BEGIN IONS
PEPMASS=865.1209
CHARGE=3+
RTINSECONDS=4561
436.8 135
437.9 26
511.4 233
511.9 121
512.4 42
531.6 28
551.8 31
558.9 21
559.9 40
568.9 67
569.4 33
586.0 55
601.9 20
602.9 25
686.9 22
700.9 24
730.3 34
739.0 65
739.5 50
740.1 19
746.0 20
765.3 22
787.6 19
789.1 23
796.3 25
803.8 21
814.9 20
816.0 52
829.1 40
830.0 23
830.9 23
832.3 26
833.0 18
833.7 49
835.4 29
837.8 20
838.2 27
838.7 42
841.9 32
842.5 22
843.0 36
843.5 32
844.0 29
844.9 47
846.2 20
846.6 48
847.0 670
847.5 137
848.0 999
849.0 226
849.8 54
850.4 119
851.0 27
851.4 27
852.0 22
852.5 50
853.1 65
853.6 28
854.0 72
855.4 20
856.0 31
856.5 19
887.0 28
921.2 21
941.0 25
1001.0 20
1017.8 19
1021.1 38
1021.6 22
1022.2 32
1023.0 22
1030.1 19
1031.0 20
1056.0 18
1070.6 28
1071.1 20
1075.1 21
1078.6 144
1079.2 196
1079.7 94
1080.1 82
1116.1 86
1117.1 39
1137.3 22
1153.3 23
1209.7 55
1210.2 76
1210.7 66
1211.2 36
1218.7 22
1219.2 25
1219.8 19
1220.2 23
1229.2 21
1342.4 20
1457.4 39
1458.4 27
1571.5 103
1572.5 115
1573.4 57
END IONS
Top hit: (+229.16)-DTLQEANDILNN(+0.98)LK(+229.16)DFDR - 70%; (+229.16)-DTLQEANDILN(+0.98)NLK(+229.16)DFDR - 25%
Taxon: Homo sapiens; Measured neutral mass: 2592.341 Da
Fragment annotation, assuming the first: 436.8 -> y3+ | 437.9 -> y3+ isotope | 511.4 -> y6++ | 551.8 -> y4+ | 816.0 -> b5+ | 1079.2 -> b15++ | 1116.1 -> b8+ or y17-H2O++ | 1137.3 -> y7+ | 1229.2 -> b9+ | 1342.4 -> b10+ | 1571.5 -> b12+ | 1572.5 -> b12+ isotope

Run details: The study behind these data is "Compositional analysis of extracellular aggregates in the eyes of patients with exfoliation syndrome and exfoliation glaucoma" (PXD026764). The sample derives from Homo sapiens. Recorded for this sample: material: lens capsule; fraction: 21% acetonitrile elution step. The digesting enzyme was trypsin. Fragmentation by CID; spectra measured on Orbitrap Fusion. Low-resolution MS/MS; allow 0.5 m/z on fragment masses.